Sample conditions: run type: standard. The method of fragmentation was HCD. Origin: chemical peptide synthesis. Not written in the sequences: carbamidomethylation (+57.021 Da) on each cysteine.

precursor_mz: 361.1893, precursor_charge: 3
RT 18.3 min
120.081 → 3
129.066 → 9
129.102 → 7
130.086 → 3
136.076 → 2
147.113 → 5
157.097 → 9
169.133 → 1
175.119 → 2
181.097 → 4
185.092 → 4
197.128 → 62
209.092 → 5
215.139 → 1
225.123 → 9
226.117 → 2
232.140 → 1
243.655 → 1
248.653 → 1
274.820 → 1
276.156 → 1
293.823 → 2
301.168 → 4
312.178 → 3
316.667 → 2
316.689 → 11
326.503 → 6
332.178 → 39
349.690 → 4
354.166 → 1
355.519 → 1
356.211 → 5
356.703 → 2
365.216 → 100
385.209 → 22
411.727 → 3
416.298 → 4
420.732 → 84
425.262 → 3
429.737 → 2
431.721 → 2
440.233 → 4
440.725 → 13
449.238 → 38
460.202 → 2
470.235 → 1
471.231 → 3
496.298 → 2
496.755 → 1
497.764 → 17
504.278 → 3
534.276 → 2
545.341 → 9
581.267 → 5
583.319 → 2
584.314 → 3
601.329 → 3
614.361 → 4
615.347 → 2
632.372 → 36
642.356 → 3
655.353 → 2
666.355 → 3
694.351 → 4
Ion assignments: y1 +R = 175.12 | y2 +G = 232.14 | y4^2+ +YR = 276.16 | y5^2+ +F = 349.69 | y6^2+ +A = 385.21 | y7^2+ +Q = 449.24 | y8^2+ +P = 497.76 | y8^3+ = 332.18 | b2 +SP = 185.09 | y4-NH3 = 534.28 | y7-NH3^2+ = 440.73 | a2 = 157.10 | immonium F = 120.08 | immonium Y = 136.08
Suggested sequence: SPQAFYRGR (prob. 0.99)
Elemental formula: C48H72N16O13 | Calculated mass: 1080.5465 Da | Error: -0.4 ppm | Intensity explained: 26% | Backbone bonds with an ion: 7 of 8 | Residues the ladder does not order: Y6-R7